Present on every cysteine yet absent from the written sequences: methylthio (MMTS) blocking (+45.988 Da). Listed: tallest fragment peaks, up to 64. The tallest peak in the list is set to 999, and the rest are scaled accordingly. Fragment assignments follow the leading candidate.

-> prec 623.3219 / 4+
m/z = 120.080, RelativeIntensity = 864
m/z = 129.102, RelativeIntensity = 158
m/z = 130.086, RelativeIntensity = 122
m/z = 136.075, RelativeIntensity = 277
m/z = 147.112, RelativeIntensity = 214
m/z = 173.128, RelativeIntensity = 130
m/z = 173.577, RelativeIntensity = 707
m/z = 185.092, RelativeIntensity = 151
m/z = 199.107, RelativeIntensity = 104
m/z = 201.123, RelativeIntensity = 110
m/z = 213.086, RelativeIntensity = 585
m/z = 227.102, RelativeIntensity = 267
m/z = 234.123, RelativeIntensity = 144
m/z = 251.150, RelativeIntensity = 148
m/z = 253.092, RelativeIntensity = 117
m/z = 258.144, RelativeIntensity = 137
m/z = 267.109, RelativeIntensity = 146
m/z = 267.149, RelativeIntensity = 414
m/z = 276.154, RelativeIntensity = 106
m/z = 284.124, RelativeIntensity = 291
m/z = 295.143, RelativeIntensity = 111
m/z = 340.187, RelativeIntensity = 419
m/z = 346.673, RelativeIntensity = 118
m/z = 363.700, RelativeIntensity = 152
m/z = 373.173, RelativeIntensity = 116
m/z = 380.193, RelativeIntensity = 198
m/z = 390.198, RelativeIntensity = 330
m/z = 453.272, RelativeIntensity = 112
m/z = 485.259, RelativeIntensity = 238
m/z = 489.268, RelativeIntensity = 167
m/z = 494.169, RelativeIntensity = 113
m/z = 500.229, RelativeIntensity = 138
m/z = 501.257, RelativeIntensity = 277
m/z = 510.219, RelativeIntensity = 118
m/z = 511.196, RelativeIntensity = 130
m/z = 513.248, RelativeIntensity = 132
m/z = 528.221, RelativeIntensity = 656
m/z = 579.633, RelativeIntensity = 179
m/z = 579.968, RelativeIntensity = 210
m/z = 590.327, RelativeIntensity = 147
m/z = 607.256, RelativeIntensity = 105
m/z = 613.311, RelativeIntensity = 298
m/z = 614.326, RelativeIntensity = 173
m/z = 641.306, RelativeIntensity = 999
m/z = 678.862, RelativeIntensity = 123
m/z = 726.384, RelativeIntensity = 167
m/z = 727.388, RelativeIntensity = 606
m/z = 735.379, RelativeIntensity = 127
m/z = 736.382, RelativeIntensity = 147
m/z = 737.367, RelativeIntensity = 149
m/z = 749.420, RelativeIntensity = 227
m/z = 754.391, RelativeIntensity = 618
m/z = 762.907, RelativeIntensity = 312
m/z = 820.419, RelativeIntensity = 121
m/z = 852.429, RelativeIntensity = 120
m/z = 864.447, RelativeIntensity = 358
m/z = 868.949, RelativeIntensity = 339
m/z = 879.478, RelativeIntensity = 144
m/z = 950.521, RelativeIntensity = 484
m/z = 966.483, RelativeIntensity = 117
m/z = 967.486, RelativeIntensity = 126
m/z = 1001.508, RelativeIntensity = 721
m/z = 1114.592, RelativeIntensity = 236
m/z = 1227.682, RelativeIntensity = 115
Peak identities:
imm(F)	120.080
y1-H2O	129.102
y1-NH3	130.086
y1	147.112
int PD-CO	185.092
int PE-CO	199.107
int PD	213.086
int PE	227.102
a2	234.123
int HL	251.150
int HD	253.092
y2-H2O	258.144
int EH	267.109
y2	276.154
int PDA	284.124
int PEL	340.187
y3-NH3	373.173
int EHL	380.193
y3	390.198
int PELI	453.272
y12+++	485.259
y4	489.268
a4	500.229
y8++	501.257
int PDAPE	510.219
b4-NH3	511.196
int IHDF	513.248
b4	528.221
y15+++	579.633
y15+++ isotope	579.968
int PELIH	590.327
a5	613.311
b5	641.306
y11++	678.862
y12++	727.388
b6-H2O	736.382
b6-NH3	737.367
y6	749.420
b6	754.391
y13++	762.907
y14++	820.419
y7	864.447
y15++	868.949
y8	1001.508
y9	1114.592
y10	1227.682
Suggested sequence: NFEHLIPDAPELIHDFLVNEK (prob. 99%)
Modifications: none
Calculated mass: 2489.2591 Da
Error: -0.2 ppm
Share of listed intensity explained: 77%
Cleavages seen: 16 of 20
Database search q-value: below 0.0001
Protein: Coatomer subunit beta (Copb1, Q9JIF7)
Taxon: Mus musculus
Order taken from the database: N1-H4, F16-L17

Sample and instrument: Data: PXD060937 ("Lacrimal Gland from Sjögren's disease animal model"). This one is from Mus musculus. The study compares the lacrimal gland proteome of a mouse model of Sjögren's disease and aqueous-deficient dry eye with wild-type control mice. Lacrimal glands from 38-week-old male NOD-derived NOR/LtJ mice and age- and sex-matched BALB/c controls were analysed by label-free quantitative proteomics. The sample: material: lacrimal gland; strain: NOR/LtJ (NOD-derived); health: Sjögren's disease model (dry eye); time: 38 weeks of age; extract: urea lysate, S-Trap tryptic digest. Proteins were subjected to digestion with trypsin. The spectra come from Orbitrap Fusion ETD, and fragmentation was by HCD.